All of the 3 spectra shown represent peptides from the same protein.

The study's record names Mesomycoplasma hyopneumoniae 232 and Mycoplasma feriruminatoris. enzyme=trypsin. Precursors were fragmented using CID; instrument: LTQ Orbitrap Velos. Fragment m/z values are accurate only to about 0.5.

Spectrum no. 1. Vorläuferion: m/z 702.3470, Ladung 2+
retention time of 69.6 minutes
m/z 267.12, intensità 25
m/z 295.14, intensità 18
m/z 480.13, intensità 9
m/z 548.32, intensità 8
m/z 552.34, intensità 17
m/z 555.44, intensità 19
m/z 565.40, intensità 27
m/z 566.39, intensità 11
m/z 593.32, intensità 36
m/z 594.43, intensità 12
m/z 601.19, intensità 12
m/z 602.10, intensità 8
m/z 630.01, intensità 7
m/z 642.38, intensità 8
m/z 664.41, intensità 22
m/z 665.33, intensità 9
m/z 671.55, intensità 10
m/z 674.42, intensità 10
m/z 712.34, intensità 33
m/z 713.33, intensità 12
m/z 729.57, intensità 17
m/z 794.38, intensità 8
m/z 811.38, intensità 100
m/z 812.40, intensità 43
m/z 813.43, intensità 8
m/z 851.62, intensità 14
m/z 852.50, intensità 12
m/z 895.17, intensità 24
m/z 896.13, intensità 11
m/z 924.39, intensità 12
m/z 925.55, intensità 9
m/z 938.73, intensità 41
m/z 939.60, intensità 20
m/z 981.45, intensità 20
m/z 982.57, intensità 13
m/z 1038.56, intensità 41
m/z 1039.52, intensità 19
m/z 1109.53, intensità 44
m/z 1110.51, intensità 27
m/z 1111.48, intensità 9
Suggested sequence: FFAGGIVC[+57.0215]YQNK
Est. probability: 0.90
Alternatives: none close
Assignments: {"267.12": "a2", "295.14": "b2", "480.13": "b5", "552.34": "y4", "555.44": "y10^2", "593.32": "b6", "594.43": "b6 iso1", "664.41": "a7", "674.42": "b7-H2O", "712.34": "y5", "713.33": "y5 iso1", "794.38": "y6-NH3", "811.38": "y6", "812.40": "y6 iso1", "924.39": "y7", "925.55": "y7 iso1", "981.45": "y8", "982.57": "y8 iso1", "1038.56": "y9", "1039.52": "y9 iso1", "1109.53": "y10", "1110.51": "y10 iso1"}

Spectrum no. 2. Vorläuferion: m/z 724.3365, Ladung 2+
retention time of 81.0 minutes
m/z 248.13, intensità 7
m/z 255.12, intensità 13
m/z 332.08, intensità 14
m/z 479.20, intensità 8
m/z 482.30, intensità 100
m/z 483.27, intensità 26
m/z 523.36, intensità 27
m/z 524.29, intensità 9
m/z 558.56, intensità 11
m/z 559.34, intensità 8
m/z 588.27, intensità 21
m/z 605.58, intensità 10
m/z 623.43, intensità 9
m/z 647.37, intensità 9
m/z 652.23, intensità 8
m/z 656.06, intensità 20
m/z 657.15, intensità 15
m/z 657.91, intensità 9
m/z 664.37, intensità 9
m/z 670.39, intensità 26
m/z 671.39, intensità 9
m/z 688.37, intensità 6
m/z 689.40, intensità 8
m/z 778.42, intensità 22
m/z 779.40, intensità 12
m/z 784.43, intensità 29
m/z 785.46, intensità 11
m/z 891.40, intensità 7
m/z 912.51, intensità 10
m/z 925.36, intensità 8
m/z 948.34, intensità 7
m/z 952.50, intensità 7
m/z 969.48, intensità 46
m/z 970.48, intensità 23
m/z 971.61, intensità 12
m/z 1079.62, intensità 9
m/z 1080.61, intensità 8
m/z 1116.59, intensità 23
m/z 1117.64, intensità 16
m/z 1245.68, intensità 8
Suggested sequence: MAEFGQNFFQTK
Est. probability: 0.99
Alternatives: none close
Assignments: {"248.13": "y2", "332.08": "b3", "479.20": "b4", "523.36": "y4", "524.29": "y4 iso1", "623.43": "y10^2", "647.37": "b6-NH3", "652.23": "y5-H2O", "664.37": "b6", "670.39": "y5", "671.39": "y5 iso1", "778.42": "b7", "779.40": "b7 iso1", "784.43": "y6", "785.46": "y6 iso1", "912.51": "y7", "925.36": "b8", "952.50": "y8-NH3", "969.48": "y8", "970.48": "y8 iso1", "1116.59": "y9", "1117.64": "y9 iso1", "1245.68": "y10"}

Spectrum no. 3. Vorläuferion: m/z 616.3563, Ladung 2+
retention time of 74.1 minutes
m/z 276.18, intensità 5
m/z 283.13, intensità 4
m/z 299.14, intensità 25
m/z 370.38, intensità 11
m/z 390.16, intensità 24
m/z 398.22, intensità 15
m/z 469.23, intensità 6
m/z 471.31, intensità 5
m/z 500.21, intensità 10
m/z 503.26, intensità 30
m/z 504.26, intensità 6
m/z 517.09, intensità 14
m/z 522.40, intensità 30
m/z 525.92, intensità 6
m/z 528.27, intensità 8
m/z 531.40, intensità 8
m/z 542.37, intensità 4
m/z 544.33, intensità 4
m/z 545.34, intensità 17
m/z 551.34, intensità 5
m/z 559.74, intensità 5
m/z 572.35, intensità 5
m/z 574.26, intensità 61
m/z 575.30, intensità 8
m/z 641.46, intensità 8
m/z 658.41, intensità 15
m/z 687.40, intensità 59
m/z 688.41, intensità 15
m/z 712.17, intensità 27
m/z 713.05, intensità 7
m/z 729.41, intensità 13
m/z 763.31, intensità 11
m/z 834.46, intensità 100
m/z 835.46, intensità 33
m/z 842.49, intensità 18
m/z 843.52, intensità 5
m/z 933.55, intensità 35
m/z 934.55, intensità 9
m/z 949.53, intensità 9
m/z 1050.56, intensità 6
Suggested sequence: LGQVFIALNEK
Est. probability: 0.99
Alternatives: none close
Assignments: {"276.18": "y2", "299.14": "b3", "390.16": "y3", "398.22": "b4", "503.26": "y4", "504.26": "y4 iso1", "522.40": "y9-H2O^2", "528.27": "b5-NH3", "531.40": "y9^2", "545.34": "b5", "559.74": "y10^2", "574.26": "y5", "575.30": "y5 iso1", "658.41": "b6", "687.40": "y6", "688.41": "y6 iso1", "729.41": "b7", "834.46": "y7", "835.46": "y7 iso1", "842.49": "b8", "843.52": "b8 iso1", "933.55": "y8", "934.55": "y8 iso1"}

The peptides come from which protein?
CinA C-terminal domain-containing protein (mhp234, Q601G8, Mesomycoplasma hyopneumoniae).

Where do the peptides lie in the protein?
FFAGGIVCYQNK (304-315), MAEFGQNFFQTK (337-348), LGQVFIALNEK (366-376).

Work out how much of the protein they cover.
covered=35; length=411 residues; coverage=9%